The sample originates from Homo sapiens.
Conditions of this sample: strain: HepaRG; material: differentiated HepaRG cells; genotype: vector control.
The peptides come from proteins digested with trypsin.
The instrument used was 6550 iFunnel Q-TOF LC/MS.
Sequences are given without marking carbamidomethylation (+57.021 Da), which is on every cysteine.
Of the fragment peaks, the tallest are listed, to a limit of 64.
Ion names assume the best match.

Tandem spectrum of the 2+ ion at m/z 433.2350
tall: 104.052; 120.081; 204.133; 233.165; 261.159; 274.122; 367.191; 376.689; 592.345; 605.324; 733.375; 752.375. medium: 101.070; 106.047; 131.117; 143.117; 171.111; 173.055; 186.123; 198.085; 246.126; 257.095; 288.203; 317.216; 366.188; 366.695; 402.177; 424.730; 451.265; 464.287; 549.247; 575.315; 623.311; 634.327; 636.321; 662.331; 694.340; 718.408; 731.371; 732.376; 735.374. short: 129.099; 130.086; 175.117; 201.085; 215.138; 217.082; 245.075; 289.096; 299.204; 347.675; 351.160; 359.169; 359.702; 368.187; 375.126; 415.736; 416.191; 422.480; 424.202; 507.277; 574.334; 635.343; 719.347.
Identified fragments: y2 +GK = 204.133, y3 +L = 317.216, y4 +F = 464.287, y5 +Q = 592.345, y6 +C = 752.375, y6(2+) = 376.689, b2 +IC = 274.122, b3 +Q = 402.177, b4 +F = 549.247, b5 +L = 662.331, b6 +G = 719.347, y1-17 = 130.086, y2-18 = 186.123, y3-18 = 299.204, y5-17 = 575.315, a2 = 246.126, imm Q = 101.070, imm F = 120.081
Match: ICQFLGK (confident)
Modifications: only the fixed ones | Molecular formula: C39H64N10O10S | Matched intensity: 37% | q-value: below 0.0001 | Precursor neutral mass: 864.455 Da | Residues whose order the peaks leave open: none